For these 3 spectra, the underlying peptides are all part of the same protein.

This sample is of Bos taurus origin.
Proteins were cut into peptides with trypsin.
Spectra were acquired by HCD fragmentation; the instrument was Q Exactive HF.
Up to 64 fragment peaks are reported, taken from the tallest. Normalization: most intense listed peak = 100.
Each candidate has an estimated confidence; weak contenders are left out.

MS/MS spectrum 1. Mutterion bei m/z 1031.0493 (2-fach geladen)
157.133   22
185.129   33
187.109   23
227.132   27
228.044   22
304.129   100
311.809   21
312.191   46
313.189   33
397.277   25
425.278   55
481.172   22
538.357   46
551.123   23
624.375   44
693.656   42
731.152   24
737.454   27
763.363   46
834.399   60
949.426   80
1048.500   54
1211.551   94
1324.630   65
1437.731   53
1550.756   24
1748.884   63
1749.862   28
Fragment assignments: a2 (157.133) | b2 (185.129) | internal PTL (312.191) | b3 (313.189) | internal PTLL (425.278) | internal PTLLL (538.357) | b6 (624.375) | b7 (737.454) | y7 (763.363) | y8 (834.399) | y9 (949.426) | y10 (1048.500) | y11 (1211.551) | y12 (1324.630) | y13 (1437.731) | y16 (1748.884)
Possible peptides: {"IAQPTLLLYVDAGPETMTK": "99%"}

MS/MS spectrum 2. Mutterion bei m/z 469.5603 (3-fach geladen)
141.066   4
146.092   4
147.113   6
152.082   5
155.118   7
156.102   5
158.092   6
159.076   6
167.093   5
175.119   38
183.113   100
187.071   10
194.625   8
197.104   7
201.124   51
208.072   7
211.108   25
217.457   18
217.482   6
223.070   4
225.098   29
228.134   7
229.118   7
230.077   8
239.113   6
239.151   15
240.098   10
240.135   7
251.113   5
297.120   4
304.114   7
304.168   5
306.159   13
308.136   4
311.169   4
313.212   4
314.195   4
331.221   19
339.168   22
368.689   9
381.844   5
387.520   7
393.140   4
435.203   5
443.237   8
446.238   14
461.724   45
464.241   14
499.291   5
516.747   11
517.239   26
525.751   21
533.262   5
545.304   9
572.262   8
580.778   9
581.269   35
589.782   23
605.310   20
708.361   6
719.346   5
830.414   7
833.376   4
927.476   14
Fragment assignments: y1-NH3 (158.092) | internal GE-CO (159.076) | y1 (175.119) | internal GE (187.071) | a2 (201.124) | b2-H2O (211.108) | internal VQ (228.134) | b2 (229.118) | y4++ (304.168) | y2-H2O (313.212) | y2-NH3 (314.195) | y2 (331.221) | b3-H2O (339.168) | y5++ (368.689) | y3-NH3 (443.237) | y7++ (461.724) | y8-H2O++ (516.747) | y8-NH3++ (517.239) | y8++ (525.751) | y9-H2O++ (580.778) | y9-NH3++ (581.269) | y9++ (589.782) | y5-NH3 (719.346)
Possible peptides: {"EVQQGEEFERR": "99%"}
Likely also present: SHQKPPQGIEMR, charge 3, m/z 469.91; its peaks: b2 (225.098) | y2 (306.159) | y3 (435.203) | y5 (605.310) | y7 (830.414) | y8 (927.476)

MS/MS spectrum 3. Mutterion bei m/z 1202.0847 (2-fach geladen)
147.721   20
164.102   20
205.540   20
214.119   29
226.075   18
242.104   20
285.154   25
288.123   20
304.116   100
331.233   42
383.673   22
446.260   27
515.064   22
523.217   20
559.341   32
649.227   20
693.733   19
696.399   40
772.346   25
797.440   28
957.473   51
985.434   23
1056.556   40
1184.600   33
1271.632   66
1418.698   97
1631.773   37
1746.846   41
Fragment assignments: b2 (214.119) | b3 (285.154) | y3 (331.233) | y4 (446.260) | y5 (559.341) | y6 (696.399) | b8 (772.346) | y7 (797.440) | y8 (957.473) | y9 (1056.556) | y10 (1184.600) | y11 (1271.632) | y12 (1418.698) | y15 (1746.846)
Possible peptides: {"VNAEGSVDNVFSQVC(cam)THLDALK": "99%"}

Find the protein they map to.
Adenylate kinase isoenzyme 1 (AK1, P00570).

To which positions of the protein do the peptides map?
EVQQGEEFERR (98-108), IAQPTLLLYVDAGPETMTK (109-127), VNAEGSVDNVFSQVCTHLDALK (173-194).

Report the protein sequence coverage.
Coverage by residue: 52 of 194 (27%).